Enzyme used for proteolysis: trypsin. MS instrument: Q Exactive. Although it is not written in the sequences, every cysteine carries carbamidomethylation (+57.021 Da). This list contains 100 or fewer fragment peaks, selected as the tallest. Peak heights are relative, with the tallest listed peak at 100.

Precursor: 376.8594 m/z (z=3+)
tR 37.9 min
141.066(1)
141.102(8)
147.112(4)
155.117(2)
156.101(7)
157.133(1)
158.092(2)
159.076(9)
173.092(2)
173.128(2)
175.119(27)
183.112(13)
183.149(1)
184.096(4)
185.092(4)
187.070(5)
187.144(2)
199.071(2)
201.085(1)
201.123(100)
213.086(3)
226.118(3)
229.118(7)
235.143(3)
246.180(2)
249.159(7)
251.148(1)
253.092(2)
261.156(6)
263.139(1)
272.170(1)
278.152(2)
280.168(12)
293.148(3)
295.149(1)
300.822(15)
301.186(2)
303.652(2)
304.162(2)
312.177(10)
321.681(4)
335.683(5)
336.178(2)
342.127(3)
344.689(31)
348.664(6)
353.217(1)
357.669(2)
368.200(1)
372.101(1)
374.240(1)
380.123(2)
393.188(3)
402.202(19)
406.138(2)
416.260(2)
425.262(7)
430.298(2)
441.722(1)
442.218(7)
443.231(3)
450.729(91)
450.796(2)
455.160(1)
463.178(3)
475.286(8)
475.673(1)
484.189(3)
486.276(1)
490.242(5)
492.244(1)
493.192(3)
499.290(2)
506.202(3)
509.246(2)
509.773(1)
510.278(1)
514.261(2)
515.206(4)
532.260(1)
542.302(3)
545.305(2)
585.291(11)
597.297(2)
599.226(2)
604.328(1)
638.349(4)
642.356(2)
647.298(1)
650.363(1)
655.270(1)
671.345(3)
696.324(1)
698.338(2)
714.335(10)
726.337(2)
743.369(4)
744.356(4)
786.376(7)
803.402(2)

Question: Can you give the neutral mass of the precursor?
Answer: 1127.556 Da, found by subtracting 1.00728 from the m/z and multiplying the difference by 3.

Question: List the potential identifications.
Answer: DLPDEVRER
Est. probability: 99%
Close rivals: n/a

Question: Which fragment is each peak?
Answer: y1-NH3 158.092, y1 175.119, int. PD-CO 185.092, a2 201.123, int. PD 213.086, b2 229.118, y4 2+ 280.168, y7 3+ 300.822, y2 304.162, y5-H2O 2+ 335.683, y5-NH3 2+ 336.178, int. PDE 342.127, y5 2+ 344.689, y6 2+ 402.202, y7-H2O 2+ 441.722, y7-NH3 2+ 442.218, y3-NH3 443.231, y7 2+ 450.729, int. EVRE 514.261, y4-NH3 542.302, int. PDEVR 597.297, y5-NH3 671.345, int. PDEVRE 726.337, y6-NH3 786.376, y6 803.402